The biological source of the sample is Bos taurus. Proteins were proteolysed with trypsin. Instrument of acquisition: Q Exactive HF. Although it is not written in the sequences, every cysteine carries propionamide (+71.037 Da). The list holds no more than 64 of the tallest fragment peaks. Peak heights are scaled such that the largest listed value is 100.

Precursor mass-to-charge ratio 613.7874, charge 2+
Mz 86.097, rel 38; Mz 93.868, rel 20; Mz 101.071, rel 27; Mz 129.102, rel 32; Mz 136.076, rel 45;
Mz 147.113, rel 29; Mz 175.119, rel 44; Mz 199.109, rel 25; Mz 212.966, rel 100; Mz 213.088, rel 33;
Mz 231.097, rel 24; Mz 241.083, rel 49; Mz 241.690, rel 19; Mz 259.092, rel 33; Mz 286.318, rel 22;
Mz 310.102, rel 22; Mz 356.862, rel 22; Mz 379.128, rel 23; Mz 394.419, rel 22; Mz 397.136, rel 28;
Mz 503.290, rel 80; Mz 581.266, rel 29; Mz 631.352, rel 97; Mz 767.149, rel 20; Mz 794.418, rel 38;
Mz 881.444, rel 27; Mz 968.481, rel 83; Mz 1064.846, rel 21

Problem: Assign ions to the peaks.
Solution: 86.10 -> L/I immonium; 101.07 -> Q immonium; 136.08 -> Y immonium; 175.12 -> y1; 231.10 -> a2; 241.08 -> b2-H2O; 259.09 -> b2; 503.29 -> y4; 631.35 -> y5; 794.42 -> y6; 881.44 -> y7; 968.48 -> y8

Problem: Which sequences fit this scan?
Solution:
1) EESSYQSQIR (confidence 0.99)

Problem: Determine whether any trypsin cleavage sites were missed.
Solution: No site was missed.